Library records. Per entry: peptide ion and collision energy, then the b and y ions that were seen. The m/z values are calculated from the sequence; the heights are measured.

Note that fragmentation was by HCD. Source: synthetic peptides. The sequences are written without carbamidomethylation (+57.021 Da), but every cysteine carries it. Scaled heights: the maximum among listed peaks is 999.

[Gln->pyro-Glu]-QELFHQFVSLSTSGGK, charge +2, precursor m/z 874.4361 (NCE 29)
147.113   130 <y1>
204.134   170 <y2>
261.156   330 <y3>
348.188   360 <y4>
354.166   160 <b3>
449.235   260 <y5>
501.234   30 <b4>
536.267   480 <y6>
550.264   20 <b9 2+>
606.806   80 <b10 2+>
624.323   999 <y12 2+>
638.293   719 <b5>
649.352   160 <y7>
697.857   230 <y13 2+>
736.384   639 <y8>
754.399   160 <y14 2+>
766.352   719 <b6>
835.452   420 <y9>
913.420   390 <b7>
982.520   719 <y10>
1012.489   470 <b8>
1099.521   110 <b9>
1110.579   669 <y11>
1212.605   80 <b10>
1247.638   240 <y12>
1299.637   70 <b11>
1394.706   20 <y13>
1400.684   20 <b12>
1487.717   20 <b13>
1544.738   30 <b14>
1601.759   30 <b15>

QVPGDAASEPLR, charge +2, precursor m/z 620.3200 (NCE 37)
175.119   100 <y1>
228.134   100 <b2>
385.256   250 <y3>
506.757   90 <y10 2+>
514.298   40 <y4>
601.330   200 <y5>
672.367   210 <y6>
743.405   420 <y7>
858.432   150 <y8>
915.453   410 <y9>
1012.506   999 <y10>

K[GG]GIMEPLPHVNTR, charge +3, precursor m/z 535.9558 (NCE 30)
175.119   30 <y1>
300.167   60 <b2>
313.672   160 <y5 2+>
337.171   30 <b5 2+>
362.198   919 <y6 2+>
385.697   60 <b6 2+>
390.210   80 <y3>
413.251   130 <b3>
418.741   20 <y7 2+>
467.267   330 <y8 2+>
489.278   230 <y4>
531.788   40 <y9 2+>
544.291   70 <b4>
559.295   60 <b9 2+>
597.308   140 <y10 2+>
626.337   180 <y5>
653.850   80 <y11 2+>
673.334   480 <b5>
682.361   120 <y12 2+>
723.390   999 <y6>
770.387   50 <b6>
836.474   50 <y7>
883.471   160 <b7>
933.526   220 <y8>
1062.569   40 <y9>
1193.609   10 <y10>

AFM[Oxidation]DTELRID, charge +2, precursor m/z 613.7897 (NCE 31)
134.045   40 <y1>
219.113   370 <b2>
247.129   90 <y2>
366.148   120 <b3>
403.230   290 <y3>
481.175   60 <b4>
490.729   130 <b8 2+>
504.737   340 <y8 2+>
516.314   410 <y4>
645.357   310 <y5>
746.404   529 <y6>
861.431   999 <y7>
980.451   70 <b8>
1008.467   599 <y8>

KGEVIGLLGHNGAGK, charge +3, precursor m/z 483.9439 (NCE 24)
292.151   200 <y6 2+>
320.662   300 <y7 2+>
377.204   400 <y8 2+>
446.236   200 <y5>
462.257   200 <y10 2+>
502.798   100 <b10 2+>
518.799   200 <y11 2+>
568.333   100 <y12 2+>
583.295   200 <y6>
584.340   400 <b6>
588.330   200 <b12 2+>
623.849   200 <b13 2+>
632.854   100 <y13 2+>
640.316   899 <y7>
652.359   200 <b14 2+>
661.365   999 <y14 2+>
697.424   699 <b7>
753.400   300 <y8>
923.506   100 <y10>

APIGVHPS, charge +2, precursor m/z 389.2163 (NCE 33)
169.097   410 <b2>
203.103   999 <y2>
282.181   20 <b3>
305.171   10 <y6 2+>
339.203   30 <b4>
340.162   380 <y3>
353.698   519 <y7 2+>
438.271   10 <b5>
439.230   30 <y4>
496.251   859 <y5>
575.330   20 <b6>
609.336   689 <y6>
706.388   100 <y7>

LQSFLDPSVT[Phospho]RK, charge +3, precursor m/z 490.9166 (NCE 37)
147.113   410 <y1>
242.150   999 <b2>
303.214   250 <y2>
329.182   280 <b3>
384.194   280 <y6 2+>
476.250   100 <b4>
704.361   80 <b6>
767.381   679 <y6>
882.408   130 <y7>

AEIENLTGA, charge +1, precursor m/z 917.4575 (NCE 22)
201.087   20 <b2>
248.124   30 <y3>
314.171   60 <b3>
361.208   20 <y4>
443.214   80 <b4>
475.251   160 <y5>
557.257   280 <b5>
604.294   100 <y6>
670.341   999 <b6>
717.378   80 <y7>
771.388   639 <b7>
828.410   190 <b8>

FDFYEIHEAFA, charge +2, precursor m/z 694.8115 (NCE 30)
237.123   370 <y2>
263.103   999 <b2>
410.171   280 <b3>
437.203   40 <y4>
541.235   90 <b8 2+>
574.262   320 <y5>
687.346   190 <y6>
702.277   50 <b5>
816.389   210 <y7>
952.420   50 <b7>
979.452   240 <y8>
1081.463   150 <b8>
1126.520   240 <y9>
1152.500   390 <b9>
1241.547   120 <y10>

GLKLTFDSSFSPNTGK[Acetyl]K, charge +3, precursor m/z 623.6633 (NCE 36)
147.113   150 <y1>
171.113   70 <b2>
299.208   60 <b3>
317.218   130 <y2>
343.695   410 <y6 2+>
374.240   220 <y3>
387.211   110 <y7 2+>
412.292   110 <b4>
475.287   320 <y4>
513.340   100 <b5>
589.330   340 <y5>
660.408   70 <b6>
686.383   999 <y6>
773.415   589 <y7>
775.435   130 <b7>
862.467   50 <b8>
920.484   160 <y8>
949.499   100 <b9>
1007.516   20 <y9>
1094.548   20 <y10>

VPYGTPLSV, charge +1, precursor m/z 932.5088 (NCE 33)
197.128   380 <b2>
205.118   190 <y2>
318.202   70 <y3>
360.192   160 <b3>
415.255   999 <y4>
417.213   300 <b4>
516.303   80 <y5>
518.261   539 <b5>
615.314   60 <b6>
728.398   80 <b7>
815.430   170 <b8>
833.440   240 <y8>